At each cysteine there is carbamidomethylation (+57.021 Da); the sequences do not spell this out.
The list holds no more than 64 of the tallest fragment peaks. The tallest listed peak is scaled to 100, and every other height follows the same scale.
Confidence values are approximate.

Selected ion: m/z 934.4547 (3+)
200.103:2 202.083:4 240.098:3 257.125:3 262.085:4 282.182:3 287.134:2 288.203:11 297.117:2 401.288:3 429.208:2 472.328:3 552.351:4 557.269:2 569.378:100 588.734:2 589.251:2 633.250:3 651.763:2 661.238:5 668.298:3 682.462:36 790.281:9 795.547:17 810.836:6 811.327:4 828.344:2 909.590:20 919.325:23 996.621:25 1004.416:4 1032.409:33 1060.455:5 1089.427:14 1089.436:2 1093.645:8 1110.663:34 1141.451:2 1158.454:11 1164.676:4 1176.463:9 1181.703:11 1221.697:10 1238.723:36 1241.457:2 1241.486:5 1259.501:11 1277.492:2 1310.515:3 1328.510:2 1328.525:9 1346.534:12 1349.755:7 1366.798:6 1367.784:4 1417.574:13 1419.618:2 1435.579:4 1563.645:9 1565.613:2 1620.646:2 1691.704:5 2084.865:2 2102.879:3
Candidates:
1. TCFDHEEIGSTSAQGANSNLLPAILR, 0.99
Formula: C118H189N35O42S
Error: -1.0 ppm
Explained intensity: 90%
Bonds covered: 19 of 25
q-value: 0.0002
Order not fixed by the main ion series: T1-C2, F3-H5, T11-A13, L25-R26
Peak labels:
200.103 2 internal AQ
202.083 4 internal NS
240.098 3 n/a
257.125 3 internal AQG
262.085 4 b2
282.182 3 internal LPA
287.134 2 internal SAQ
288.203 11 y2
297.117 2 n/a
401.288 3 y3
429.208 2 internal NSNL
472.328 3 y4
552.351 4 y5-NH3
557.269 2 n/a
569.378 100 y5
588.734 2 b10 2+
589.251 2 n/a
633.250 3 a5
651.763 2 n/a
661.238 5 b5
668.298 3 n/a
682.462 36 y6
790.281 9 b6
795.547 17 y7
810.836 6 b15 2+
811.327 4 n/a
828.344 2 n/a
909.590 20 y8
919.325 23 b7
996.621 25 y9
1004.416 4 a8
1032.409 33 b8
1060.455 5 b20 2+
1089.427 14 b9
1089.436 2 n/a
1093.645 8 y10-NH3
1110.663 34 y10
1141.451 2 n/a
1158.454 11 b10-H2O
1164.676 4 y11-NH3
1176.463 9 b10
1181.703 11 y11
1221.697 10 y12-NH3
1238.723 36 y12
1241.457 2 n/a
1241.486 5 n/a
1259.501 11 b11-H2O
1277.492 2 n/a
1310.515 3 n/a
1328.510 2 n/a
1328.525 9 n/a
1346.534 12 b12-H2O
1349.755 7 y13-NH3
1366.798 6 n/a
1367.784 4 n/a
1417.574 13 b13-H2O
1419.618 2 n/a
1435.579 4 b13
1563.645 9 b14
1565.613 2 n/a
1620.646 2 b15
1691.704 5 b16
2084.865 2 n/a
2102.879 3 b20-NH3

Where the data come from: The sample was prepared from Verticillium dahliae JR2. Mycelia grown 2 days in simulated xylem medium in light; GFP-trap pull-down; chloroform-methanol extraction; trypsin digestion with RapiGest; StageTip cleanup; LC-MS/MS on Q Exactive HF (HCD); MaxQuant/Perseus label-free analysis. Sample details: strain: JR2; material: mycelium; medium: simulated xylem medium; time: 2 days; extract: GFP pull-down eluate. Proteolytic enzyme: trypsin. Mass spectrometer used: Q Exactive HF. Note that fragments of known charge are reported as if singly charged.